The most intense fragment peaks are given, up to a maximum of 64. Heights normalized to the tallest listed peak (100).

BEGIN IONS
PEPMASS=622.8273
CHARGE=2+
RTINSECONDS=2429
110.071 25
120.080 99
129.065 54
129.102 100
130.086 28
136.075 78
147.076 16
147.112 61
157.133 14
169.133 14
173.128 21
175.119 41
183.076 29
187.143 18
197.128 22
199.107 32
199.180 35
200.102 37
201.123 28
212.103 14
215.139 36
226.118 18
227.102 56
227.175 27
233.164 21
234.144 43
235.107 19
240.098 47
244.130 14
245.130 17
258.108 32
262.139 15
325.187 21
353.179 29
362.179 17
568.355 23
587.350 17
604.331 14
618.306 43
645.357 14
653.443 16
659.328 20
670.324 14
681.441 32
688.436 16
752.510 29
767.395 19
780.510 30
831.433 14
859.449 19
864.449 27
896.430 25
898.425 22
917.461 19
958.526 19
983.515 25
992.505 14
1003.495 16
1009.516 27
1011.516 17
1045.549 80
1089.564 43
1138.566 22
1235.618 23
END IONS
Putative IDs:
* AQSVVDYLISK with a sodium ion in place of a proton (+21.982 Da) (unlocalised), 90%
Peak annotations: 129.102 y1-H2O, 130.086 y1-NH3, 136.075 imm(Y), 147.112 y1, 183.076 b2-NH3, 200.102 b2, 234.144 y2, 859.449 y7, 898.425 b8, 958.526 y8, 983.515 a9, 1011.516 b9, 1045.549 y9

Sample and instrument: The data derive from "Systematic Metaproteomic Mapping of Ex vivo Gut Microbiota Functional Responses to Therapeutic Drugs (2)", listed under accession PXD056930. Recorded for this sample: organism: human gut metagenome; material: feces (ex vivo cultured gut microbiota). Proteins were proteolysed with trypsin. Instrument = Orbitrap Exploris 480; fragmentation = HCD.